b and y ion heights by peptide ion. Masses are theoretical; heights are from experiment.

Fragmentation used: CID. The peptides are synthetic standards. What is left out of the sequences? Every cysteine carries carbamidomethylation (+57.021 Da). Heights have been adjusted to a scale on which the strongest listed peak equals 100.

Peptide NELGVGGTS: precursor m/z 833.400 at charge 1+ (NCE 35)
244.093	3	b2
321.140	3	y4
357.177	14	b3
414.198	27	b4
420.209	16	y5
477.230	56	y6
513.267	98	b5
570.288	23	b6
590.314	100	y7
627.310	21	b7
719.357	7	y8
728.357	95	b8

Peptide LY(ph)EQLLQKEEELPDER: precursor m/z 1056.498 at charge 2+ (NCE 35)
304.162	34	y2
357.121	13	b2
419.188	4	y3
486.164	15	b3
516.241	88	y4
572.778	2	y9 2+
613.297	1	b9 2+
614.222	25	b4
629.325	71	y5
693.349	3	y11 2+
727.306	26	b5
742.339	3	b11 2+
749.891	3	y12 2+
758.368	33	y6
798.881	1	b12 2+
813.920	15	y13 2+
840.390	28	b6
847.408	1	b13 2+
878.442	19	y14 2+
887.411	47	y7
968.449	29	b7
969.443	9	b15 2+
999.956	17	y15 2+
1016.453	100	y8
1096.544	7	b8
1144.548	83	y9
1225.586	15	b9
1272.607	60	y10
1354.629	34	b10
1385.691	79	y11
1483.672	62	b11
1498.775	37	y12
1596.756	93	b12
1626.833	6	y13
1693.808	3	b13
1808.835	74	b14
1937.878	10	b15

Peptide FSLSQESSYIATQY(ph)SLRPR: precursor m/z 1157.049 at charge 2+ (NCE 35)
428.273	7	y3
435.224	2	b4
541.357	7	y4
563.282	1	b5
586.285	2	y9 2+
628.389	20	y5
642.827	3	y10 2+
692.325	5	b6
724.358	2	y11 2+
767.874	4	y12 2+
779.357	5	b7
811.390	27	y13 2+
866.389	8	b8
871.419	36	y6
875.912	10	y14 2+
939.941	2	y15 2+
983.457	53	y16 2+
999.477	36	y7
1021.467	5	b17 2+
1029.452	8	b9
1039.999	51	y17 2+
1083.515	23	y18 2+
1100.525	100	y8
1142.536	15	b10
1171.562	98	y9
1213.573	6	b11
1284.646	54	y10
1314.621	2	b12
1442.680	3	b13
1447.709	31	y11
1534.741	21	y12
1621.773	34	y13
1685.709	2	b14
1750.816	5	y14
1772.741	1	b15
1885.826	1	b16

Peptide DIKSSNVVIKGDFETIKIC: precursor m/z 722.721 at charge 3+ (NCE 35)
229.118	2	b2
292.133	11	y2
357.213	3	b3
420.228	12	y3
422.232	2	b8 2+
444.245	3	b4
513.252	2	y8 2+
531.277	2	b5
533.312	6	y4
541.763	2	y9 2+
571.332	5	b11 2+
605.810	20	y10 2+
628.846	9	b12 2+
634.359	14	y5
645.320	6	b6
662.352	11	y11 2+
702.380	11	b13 2+
711.887	11	y12 2+
744.389	9	b7
761.421	6	y13 2+
763.402	11	y6
766.901	8	b14 2+
817.425	11	b15 2+
818.442	11	y14 2+
843.457	11	b8
861.958	14	y15 2+
873.967	25	b16 2+
905.474	100	y16 2+
910.470	14	y7
938.015	36	b17 2+
956.541	19	b9
969.522	33	y17 2+
994.557	22	b18 2+
1025.497	6	y8
1082.519	28	y9
1084.636	9	b10
1210.614	5	y10
1323.698	2	y11